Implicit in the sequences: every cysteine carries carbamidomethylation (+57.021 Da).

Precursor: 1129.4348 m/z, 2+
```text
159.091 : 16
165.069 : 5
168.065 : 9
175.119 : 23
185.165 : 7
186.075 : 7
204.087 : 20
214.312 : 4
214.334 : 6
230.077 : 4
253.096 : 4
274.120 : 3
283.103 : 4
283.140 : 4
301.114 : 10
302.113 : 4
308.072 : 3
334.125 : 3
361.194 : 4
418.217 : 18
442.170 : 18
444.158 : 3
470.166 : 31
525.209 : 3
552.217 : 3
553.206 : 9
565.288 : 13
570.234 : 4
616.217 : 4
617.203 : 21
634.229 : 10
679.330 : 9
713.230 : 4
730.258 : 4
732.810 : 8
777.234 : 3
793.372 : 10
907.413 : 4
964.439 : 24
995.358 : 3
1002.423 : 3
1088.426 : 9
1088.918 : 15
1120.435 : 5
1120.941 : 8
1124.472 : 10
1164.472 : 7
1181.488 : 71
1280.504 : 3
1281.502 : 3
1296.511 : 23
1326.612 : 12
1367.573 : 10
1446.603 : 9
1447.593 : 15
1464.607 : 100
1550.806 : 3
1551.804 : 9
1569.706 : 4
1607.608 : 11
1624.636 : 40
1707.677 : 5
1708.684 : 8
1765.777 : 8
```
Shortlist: {"QGDWM[+15.9949]CPADGCGNNNFGWR": "almost certain"}
Mods: oxidation on M5 | Molecular formula: C93H128N30O31S3 | Share of listed intensity explained: 74% | Bond coverage: 14 of 18 | From protein: RNA-binding protein cabeza-like (DPMN_001584, A0A9D4RT09) | Location: 382-400 | Neutral mass: 2256.855 Da | Residues whose order the peaks leave open: Q1-D3, W4-M5, P7-A8
Interpreted peaks: imm. W at 159.091 | y1 at 175.119 | internal DW-CO at 274.120 | b3-H2O at 283.103 | b3 at 301.114 | internal DW at 302.113 | internal M[+15.9949]C at 308.072 | internal WM[+15.9949] at 334.125 | y2 at 361.194 | y3 at 418.217 | internal CPAD at 444.158 | b4-NH3 at 470.166 | y4 at 565.288 | b5-CH4SO at 570.234 | b5-H2O at 616.217 | b5-NH3 at 617.203 | b5 at 634.229 | y5 at 679.330 | b6-CH4SO at 730.258 | y13^2 at 732.810 | b6-NH3 at 777.234 | y6 at 793.372 | y7 at 907.413 | y8 at 964.439 | prec-H2O^2 at 1120.435 | prec-H2O^2 iso1 at 1120.941 | y9 at 1124.472 | y10-NH3 at 1164.472 | y10 at 1181.488 | y11 at 1296.511 | y13-H2O at 1446.603 | y13-NH3 at 1447.593 | y13 at 1464.607 | y14-NH3 at 1607.608 | y14 at 1624.636 | y15-CH4SO at 1707.677 | y15-CH4SO iso1 at 1708.684

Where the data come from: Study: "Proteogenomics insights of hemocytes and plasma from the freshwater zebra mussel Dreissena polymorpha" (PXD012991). organism=Dreissena polymorpha. The protease used was trypsin. MS/MS acquired on Q Exactive.